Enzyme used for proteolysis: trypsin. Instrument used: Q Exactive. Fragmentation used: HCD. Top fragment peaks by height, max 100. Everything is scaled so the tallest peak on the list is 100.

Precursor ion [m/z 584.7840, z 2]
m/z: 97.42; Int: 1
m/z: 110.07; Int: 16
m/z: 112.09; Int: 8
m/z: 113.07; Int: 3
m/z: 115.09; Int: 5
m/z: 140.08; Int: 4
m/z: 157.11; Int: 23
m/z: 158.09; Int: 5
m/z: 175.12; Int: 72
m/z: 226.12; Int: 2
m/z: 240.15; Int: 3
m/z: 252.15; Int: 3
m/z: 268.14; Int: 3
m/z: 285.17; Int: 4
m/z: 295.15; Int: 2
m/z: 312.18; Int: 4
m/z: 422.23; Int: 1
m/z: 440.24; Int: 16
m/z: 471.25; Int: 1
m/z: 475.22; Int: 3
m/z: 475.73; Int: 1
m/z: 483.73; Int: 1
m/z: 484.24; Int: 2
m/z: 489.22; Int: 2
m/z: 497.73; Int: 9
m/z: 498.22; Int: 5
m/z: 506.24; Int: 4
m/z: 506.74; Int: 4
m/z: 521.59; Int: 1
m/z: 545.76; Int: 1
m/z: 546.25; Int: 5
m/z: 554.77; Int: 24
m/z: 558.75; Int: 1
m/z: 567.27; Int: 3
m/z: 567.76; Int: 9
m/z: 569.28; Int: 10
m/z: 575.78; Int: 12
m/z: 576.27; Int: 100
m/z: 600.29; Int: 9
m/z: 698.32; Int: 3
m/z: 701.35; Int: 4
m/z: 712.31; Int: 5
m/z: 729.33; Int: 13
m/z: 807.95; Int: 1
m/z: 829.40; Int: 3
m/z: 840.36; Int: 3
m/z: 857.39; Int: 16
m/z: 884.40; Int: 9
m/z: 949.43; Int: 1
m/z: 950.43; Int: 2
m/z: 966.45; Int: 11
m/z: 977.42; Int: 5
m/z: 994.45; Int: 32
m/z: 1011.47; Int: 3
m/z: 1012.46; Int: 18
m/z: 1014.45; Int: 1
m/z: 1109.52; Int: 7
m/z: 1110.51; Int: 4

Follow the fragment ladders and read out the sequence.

For precursor m/z 584.7840 and charge 2+: neutral mass 1167.553 Da.

We read the y series from the C-terminus, starting from water plus a proton (19.018):
y1 175.12: +156.10 = R
y2 312.18: +137.06 = H
y3 440.24: +128.06 = Q
y4 569.28: +129.04 = E
y5 698.32: +129.04 = E
y6 884.40: +186.08 = W
y7 1012.46: +128.06 = Q
What is left from the last y ion to MH+: 156.10 = R

Here is the b series, read from the N-terminus and starting from a proton (1.007):
b2 285.17: +284.16 = possibly Q + R
b3 471.25: +186.08 = W
b4 600.29: +129.04 = E
b5 729.33: +129.04 = E
b6 857.39: +128.06 = Q
b7 994.45: +137.06 = H
Beyond the last b ion, up to the whole peptide (MH+, less water): 156.10 = R

Peptide match RQWEEQHR; calc. mass 1167.553 Da.

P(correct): 0.99
Ions assigned: 576.27: precursor-NH3++ | 175.12: y1 | 994.45: b7 | 157.11: y1-H2O | 1012.46: y7 | 110.07: immonium H | 857.39: b6 | 440.24: y3 | 729.33: b5 | 575.78: precursor-H2O++ | 966.45: a7 | 569.28: y4 | 884.40: y6 | 600.29: b4 | 497.73: b7++ | 112.09: immonium R-NH3 | 158.09: y1-NH3 | 498.22: y7-NH3++ | 712.31: b5-NH3 | 977.42: b7-NH3 | 506.74: y7++ | 312.18: y2 | 285.17: b2 | 268.14: b2-NH3 | 840.36: b6-NH3 | 698.32: y5 | 829.40: a6 | 295.15: y2-NH3 | 489.22: b7-NH3++ | 471.25: b3 | 422.23: y3-H2O